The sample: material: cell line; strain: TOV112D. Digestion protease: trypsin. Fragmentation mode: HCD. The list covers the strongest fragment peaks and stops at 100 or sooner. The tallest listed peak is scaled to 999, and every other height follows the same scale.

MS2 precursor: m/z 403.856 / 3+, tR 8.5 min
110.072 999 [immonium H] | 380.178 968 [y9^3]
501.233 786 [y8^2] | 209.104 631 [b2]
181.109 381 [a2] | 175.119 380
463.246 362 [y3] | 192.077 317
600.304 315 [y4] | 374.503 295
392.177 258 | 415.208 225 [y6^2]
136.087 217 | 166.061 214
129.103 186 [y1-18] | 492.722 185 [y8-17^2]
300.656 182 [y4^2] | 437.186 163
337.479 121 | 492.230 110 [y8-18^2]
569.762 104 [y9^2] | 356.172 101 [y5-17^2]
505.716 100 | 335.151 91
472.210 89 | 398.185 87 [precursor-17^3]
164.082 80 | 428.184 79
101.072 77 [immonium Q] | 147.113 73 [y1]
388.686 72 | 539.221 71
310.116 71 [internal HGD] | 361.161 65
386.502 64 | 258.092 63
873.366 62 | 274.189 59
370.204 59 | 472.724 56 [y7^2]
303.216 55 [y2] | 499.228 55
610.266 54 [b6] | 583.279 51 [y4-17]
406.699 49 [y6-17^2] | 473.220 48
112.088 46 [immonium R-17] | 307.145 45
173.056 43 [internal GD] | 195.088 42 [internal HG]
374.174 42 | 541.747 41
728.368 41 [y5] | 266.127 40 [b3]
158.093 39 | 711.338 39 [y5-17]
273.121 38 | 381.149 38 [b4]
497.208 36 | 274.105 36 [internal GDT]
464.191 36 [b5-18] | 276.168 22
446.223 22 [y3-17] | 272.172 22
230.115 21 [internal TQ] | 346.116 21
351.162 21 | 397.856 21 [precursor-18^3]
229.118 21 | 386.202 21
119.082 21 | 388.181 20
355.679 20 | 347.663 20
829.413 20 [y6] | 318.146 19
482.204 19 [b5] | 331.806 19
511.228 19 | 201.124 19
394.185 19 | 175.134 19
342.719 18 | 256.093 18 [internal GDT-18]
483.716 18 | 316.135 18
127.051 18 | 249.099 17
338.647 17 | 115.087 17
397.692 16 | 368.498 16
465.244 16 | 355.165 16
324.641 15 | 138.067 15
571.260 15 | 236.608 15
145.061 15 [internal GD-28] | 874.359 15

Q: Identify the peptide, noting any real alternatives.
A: AHGDTQHC[Carbamidomethyl]RK - confident, 99%